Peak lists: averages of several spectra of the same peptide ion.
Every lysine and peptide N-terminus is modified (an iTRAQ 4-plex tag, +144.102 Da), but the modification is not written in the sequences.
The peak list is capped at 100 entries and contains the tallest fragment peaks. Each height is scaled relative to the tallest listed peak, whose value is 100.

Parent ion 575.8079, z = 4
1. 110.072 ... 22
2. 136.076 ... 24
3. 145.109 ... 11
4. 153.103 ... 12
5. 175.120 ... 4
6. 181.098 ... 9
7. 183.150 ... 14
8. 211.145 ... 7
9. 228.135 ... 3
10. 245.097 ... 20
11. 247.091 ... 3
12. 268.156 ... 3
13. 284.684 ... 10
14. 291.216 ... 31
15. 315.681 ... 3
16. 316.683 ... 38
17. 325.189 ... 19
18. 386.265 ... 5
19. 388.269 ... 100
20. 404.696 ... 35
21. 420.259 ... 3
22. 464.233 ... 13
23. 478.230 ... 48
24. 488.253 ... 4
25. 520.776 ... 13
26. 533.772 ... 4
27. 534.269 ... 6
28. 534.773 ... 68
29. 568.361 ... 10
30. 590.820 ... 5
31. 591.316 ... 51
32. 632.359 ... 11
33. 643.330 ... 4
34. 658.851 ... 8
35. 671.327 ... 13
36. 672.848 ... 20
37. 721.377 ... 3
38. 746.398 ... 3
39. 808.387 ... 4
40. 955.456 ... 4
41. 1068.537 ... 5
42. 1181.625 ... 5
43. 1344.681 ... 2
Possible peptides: {"SSNTHHFLIYPINPM[Oxidation]PK": 0.99}
Modified residues: oxidation on M15; Chemical formula: C100[13C]6H162N26[15N]2O27S; Monoisotopic mass: 2299.2027 Da; Share of listed intensity explained: 88%; Residues the ladder does not order: S1-T4
Ion assignments: 388.269 -> y2, 534.773 -> b8^2, 591.316 -> b9^2, 478.230 -> b7^2, 316.683 -> y4^2, 404.696 -> b6^2, 291.216 -> y1, 136.076 -> imm Y, 110.072 -> imm H, 245.097 -> int PM[Oxidation], 672.848 -> b10^2, 325.189 -> int PIN, 183.150 -> int PI-28, 671.327 -> b5, 632.359 -> y4, 145.109 -> cleaved tag, 568.361 -> y4-64, 284.684 -> y4-64^2, 211.145 -> int PI, 534.269 -> b4, 1068.537 -> b8, 1181.625 -> b9, 808.387 -> b6, 488.253 -> int YPIN, 643.330 -> a5, 955.456 -> b7, 268.156 -> y3^2, 228.135 -> int IN, 746.398 -> y5, 721.377 -> b11^2, 1344.681 -> b10

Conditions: The specimen is from Plasmodium falciparum. Precursor fragmentation: HCD.